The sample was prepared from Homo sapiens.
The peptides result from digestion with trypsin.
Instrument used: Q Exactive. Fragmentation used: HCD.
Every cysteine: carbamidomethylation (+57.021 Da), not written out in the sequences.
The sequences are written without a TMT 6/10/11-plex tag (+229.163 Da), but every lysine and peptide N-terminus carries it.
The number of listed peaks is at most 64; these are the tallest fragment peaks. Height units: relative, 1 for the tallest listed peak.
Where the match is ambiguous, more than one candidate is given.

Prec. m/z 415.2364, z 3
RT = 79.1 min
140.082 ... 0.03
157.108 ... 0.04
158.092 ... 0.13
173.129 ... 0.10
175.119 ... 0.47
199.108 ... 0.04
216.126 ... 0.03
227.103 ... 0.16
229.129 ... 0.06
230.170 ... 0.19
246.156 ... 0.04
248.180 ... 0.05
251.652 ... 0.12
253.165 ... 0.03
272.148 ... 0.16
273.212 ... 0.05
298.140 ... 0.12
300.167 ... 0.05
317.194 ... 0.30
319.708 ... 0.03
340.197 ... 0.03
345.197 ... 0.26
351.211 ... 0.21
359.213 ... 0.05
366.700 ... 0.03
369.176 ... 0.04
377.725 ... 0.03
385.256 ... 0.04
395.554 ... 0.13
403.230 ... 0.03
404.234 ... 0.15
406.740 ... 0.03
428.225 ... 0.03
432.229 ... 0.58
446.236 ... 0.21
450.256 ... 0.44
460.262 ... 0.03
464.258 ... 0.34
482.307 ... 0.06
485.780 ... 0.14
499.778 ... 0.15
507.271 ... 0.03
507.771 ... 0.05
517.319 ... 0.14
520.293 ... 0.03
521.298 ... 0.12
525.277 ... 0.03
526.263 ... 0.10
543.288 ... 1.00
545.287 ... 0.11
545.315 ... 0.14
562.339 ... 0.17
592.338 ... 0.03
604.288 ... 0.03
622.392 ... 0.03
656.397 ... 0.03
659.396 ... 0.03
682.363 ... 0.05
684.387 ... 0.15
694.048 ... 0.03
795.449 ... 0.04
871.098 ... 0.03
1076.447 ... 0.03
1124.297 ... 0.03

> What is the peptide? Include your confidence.
DSLRPEAAR
Assignment confidence: 99%

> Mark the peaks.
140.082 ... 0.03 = unknown
157.108 ... 0.04 = y1-H2O
158.092 ... 0.13 = y1-NH3
173.129 ... 0.10 = unknown
175.119 ... 0.47 = y1
199.108 ... 0.04 = internal PE-CO
216.126 ... 0.03 = unknown
227.103 ... 0.16 = internal PE
229.129 ... 0.06 = y2-NH3
230.170 ... 0.19 = whole tag
246.156 ... 0.04 = y2
248.180 ... 0.05 = unknown
251.652 ... 0.12 = unknown
253.165 ... 0.03 = unknown
272.148 ... 0.16 = y5^2
273.212 ... 0.05 = unknown
298.140 ... 0.12 = internal PEA
300.167 ... 0.05 = y3-NH3
317.194 ... 0.30 = y3
319.708 ... 0.03 = unknown
340.197 ... 0.03 = unknown
345.197 ... 0.26 = b1
351.211 ... 0.21 = b4^2
359.213 ... 0.05 = unknown
366.700 ... 0.03 = unknown
369.176 ... 0.04 = internal PEAA
377.725 ... 0.03 = unknown
385.256 ... 0.04 = unknown
395.554 ... 0.13 = unknown
403.230 ... 0.03 = unknown
404.234 ... 0.15 = a2
406.740 ... 0.03 = y7^2
428.225 ... 0.03 = y4-H2O
432.229 ... 0.58 = b2
446.236 ... 0.21 = y4
450.256 ... 0.44 = y8^2
460.262 ... 0.03 = unknown
464.258 ... 0.34 = b6^2
482.307 ... 0.06 = unknown
485.780 ... 0.14 = unknown
499.778 ... 0.15 = b7^2
507.271 ... 0.03 = unknown
507.771 ... 0.05 = unknown
517.319 ... 0.14 = a3
520.293 ... 0.03 = unknown
521.298 ... 0.12 = unknown
525.277 ... 0.03 = y5-H2O
526.263 ... 0.10 = y5-NH3
543.288 ... 1.00 = y5
545.287 ... 0.11 = unknown
545.315 ... 0.14 = b3
562.339 ... 0.17 = unknown
592.338 ... 0.03 = unknown
604.288 ... 0.03 = unknown
622.392 ... 0.03 = unknown
656.397 ... 0.03 = unknown
659.396 ... 0.03 = unknown
682.363 ... 0.05 = y6-NH3
684.387 ... 0.15 = b4-NH3
694.048 ... 0.03 = unknown
795.449 ... 0.04 = y7-NH3
871.098 ... 0.03 = unknown
1076.447 ... 0.03 = unknown
1124.297 ... 0.03 = unknown